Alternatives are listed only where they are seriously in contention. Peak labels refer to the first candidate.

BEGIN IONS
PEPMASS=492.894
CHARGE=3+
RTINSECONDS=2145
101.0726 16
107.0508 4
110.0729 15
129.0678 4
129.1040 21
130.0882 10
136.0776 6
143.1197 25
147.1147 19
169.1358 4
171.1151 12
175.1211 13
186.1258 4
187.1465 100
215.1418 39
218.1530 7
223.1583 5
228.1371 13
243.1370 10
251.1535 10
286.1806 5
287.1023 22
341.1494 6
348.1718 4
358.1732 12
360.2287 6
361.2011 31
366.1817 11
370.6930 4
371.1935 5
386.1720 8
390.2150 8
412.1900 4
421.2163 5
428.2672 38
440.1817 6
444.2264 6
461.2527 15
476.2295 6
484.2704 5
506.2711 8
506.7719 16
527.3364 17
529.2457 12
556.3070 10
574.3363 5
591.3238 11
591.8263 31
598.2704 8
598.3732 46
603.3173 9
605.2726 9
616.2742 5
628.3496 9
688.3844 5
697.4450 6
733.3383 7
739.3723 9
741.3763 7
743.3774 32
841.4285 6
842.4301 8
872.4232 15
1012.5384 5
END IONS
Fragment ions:
  175.1211 y1
  361.2011 y2
  476.2295 y3
  605.2726 y4
  733.3383 y5
  251.1535 b2
  366.1817 b3
  529.2457 b4
  616.2742 b5
  348.1718 b3-H2O
  598.2704 b5-H2O
  223.1583 a2
  101.0726 imm. Q
  110.0729 imm. H
  136.0776 imm. Y
Top candidate: HLDYSQQEDWR (99%)
Modified residues: none | Calculated monoisotopic mass: 1475.6430 Da | Explained intensity: 19% | Neutral mass: 1475.660 Da

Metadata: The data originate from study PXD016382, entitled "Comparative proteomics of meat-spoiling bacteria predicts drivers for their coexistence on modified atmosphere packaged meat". Sample conditions: material: bacterial cells; medium: meat simulation medium; time: exponential growth phase. Proteins were subjected to digestion with trypsin. The measurements used Q Exactive HF-X as the mass spectrometer and HCD for fragmentation.